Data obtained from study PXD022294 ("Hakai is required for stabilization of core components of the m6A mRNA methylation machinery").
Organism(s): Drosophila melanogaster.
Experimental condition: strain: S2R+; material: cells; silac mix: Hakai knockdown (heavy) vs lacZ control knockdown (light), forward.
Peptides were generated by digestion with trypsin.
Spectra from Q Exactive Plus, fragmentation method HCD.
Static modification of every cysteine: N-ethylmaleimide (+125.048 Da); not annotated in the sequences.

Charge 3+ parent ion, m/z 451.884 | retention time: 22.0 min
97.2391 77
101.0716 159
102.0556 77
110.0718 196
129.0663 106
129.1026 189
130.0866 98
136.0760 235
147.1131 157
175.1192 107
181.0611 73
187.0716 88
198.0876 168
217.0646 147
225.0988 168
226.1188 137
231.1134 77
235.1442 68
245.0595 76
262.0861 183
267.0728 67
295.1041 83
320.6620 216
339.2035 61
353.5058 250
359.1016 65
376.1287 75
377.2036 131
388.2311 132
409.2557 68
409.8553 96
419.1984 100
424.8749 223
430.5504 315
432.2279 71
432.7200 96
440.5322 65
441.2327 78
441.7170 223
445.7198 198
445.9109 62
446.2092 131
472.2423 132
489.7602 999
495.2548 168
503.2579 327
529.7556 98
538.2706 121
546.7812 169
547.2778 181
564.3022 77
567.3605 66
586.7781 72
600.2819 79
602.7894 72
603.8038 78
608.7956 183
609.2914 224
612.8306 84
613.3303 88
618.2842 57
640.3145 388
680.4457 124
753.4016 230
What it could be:
- M(ox)NNPQLHDVNR [0.99]
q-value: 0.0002; Protein match: Sorting nexin (SH3PX1, Q9NCC3); Precursor neutral mass: 1352.630 Da; Residues whose order the peaks leave open: V9-N10
Ion assignments: y1 +R (175.1192) | y3 +VN (388.2311) | y4 +D (503.2579) | y5 +H (640.3145) | y5(2+) (320.6620) | y6 +L (753.4016) | y6(2+) (377.2036) | y7(2+) +Q (441.2327) | y8(2+) +P (489.7602) | y9(2+) +N (546.7812) | y10(2+) +N (603.8038) | b2 +M(ox)N (262.0861) | b3 +N (376.1287) | y7-H2O(2+) (432.2279) | y7-NH3(2+) (432.7200) | y9-NH3(2+) (538.2706) | b2-CH4SO (198.0876) | b2-NH3 (245.0595) | b3-NH3 (359.1016) | p-CH4SO(3+) (430.5504) | p-NH3(3+) (446.2092) | int(PQ) (226.1188) | int(PQL) (339.2035) | imm. Q (101.0716) | imm. H (110.0718) | y9(2+)+i (547.2778)